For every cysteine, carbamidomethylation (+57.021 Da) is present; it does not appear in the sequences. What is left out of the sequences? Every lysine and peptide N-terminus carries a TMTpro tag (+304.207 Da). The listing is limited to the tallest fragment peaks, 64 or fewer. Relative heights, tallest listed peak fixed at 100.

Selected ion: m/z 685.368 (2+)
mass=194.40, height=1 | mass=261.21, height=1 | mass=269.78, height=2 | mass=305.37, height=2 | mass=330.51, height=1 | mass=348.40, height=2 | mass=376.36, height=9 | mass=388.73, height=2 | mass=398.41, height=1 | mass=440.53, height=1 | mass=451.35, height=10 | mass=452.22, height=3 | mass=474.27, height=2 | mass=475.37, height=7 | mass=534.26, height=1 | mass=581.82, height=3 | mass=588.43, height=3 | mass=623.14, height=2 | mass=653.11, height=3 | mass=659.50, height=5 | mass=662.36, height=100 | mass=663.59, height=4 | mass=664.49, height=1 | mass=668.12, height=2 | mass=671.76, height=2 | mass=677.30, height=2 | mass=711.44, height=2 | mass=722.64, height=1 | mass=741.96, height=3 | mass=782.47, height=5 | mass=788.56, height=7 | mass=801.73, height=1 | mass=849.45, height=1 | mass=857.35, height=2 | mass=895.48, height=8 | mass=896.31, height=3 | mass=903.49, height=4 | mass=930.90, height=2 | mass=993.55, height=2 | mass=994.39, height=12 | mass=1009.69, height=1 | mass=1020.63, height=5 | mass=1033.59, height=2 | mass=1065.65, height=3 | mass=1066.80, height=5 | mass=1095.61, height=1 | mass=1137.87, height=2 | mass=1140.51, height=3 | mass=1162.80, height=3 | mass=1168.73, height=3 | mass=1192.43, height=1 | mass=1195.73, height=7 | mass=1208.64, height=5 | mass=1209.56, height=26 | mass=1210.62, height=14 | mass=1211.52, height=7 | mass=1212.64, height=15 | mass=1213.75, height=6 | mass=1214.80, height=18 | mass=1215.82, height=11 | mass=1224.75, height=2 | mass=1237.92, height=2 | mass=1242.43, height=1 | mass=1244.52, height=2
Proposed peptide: AVLAES[Formyl]YER, 90%
Mods: formylation on S6; Calculated monoisotopic mass: 1368.7210 Da; Explained intensity: 20%; Bonds covered: 8 of 8; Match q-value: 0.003; Protein match: Cytoplasmic aconitate hydratase (Aco1, P28271); Position in protein: 794-802; Observed mass: 1368.721 Da
Annotation:
- b1, 376.36
- b2, 475.37
- b3, 588.43
- b4, 659.50
- y6, 782.47
- b5, 788.56
- y7, 895.48
- y7 iso1, 896.31
- b6, 903.49
- y8, 994.39
- b7, 1066.80
- b8, 1195.73

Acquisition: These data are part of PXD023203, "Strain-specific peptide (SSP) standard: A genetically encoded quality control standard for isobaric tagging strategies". Sample from Mus musculus. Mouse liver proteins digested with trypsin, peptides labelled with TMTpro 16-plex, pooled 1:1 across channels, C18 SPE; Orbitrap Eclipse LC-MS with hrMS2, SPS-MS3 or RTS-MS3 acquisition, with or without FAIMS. Experimental condition: material: liver; mixed channels: liver from 8 mouse strains (129S1/SvImJ, A/J, C57BL/6J, CAST/EiJ, NOD/ShiLtJ, NZO/HlLtJ, PWK/PhJ, WSB/EiJ). Proteins were digested with trypsin. Instrument: Orbitrap Eclipse; fragmentation: CID. Expect fragment mass errors of up to 0.5 m/z.